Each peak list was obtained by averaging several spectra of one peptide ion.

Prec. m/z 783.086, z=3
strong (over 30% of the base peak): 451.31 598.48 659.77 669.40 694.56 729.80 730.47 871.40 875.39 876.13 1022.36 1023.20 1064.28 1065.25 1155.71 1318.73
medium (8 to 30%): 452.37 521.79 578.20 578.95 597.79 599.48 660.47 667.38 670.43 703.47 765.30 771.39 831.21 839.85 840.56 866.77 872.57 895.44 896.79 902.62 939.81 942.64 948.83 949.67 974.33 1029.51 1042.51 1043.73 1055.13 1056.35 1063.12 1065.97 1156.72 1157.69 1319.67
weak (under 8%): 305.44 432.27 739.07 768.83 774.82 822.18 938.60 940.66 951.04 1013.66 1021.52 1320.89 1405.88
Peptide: (+304.21)-GTGFLDFLYSASDAFK(+304.21)
P(correct): 0.99
PTMs: an iTRAQ 8-plex tag on the N-terminus and an iTRAQ 8-plex tag on K16
Formula: C96[13C]14H163N23[15N]2O31
Theoretical neutral mass: 2346.2357 Da
Explained intensity: 52%
Cleavages seen: 10 of 15
Peak labels: 451.31 y1, 598.48 y2, 669.40 y3, 871.40 y5, 942.64 y6, 1029.51 y7, 667.38 b4, 895.44 b6, 1042.51 b7, 521.79 b7 2+, 1155.71 b8, 578.20 b8 2+, 1318.73 b9, 659.77 b9 2+, 1405.88 b10, 703.47 b10 2+, 739.07 b11 2+, 839.85 b13 2+, 875.39 b14 2+, 948.83 b15 2+, 694.56 b10-H2O 2+, 729.80 b11-H2O 2+, 452.37 y1 iso1, 599.48 y2 iso1, 670.43 y3 iso1, 872.57 y5 iso1, 1156.72 b8 iso1, 1319.67 b9 iso1

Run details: The sample was prepared from Arabidopsis thaliana. Note that fragmentation was by CID. Fragment m/z values are accurate only to about 0.5.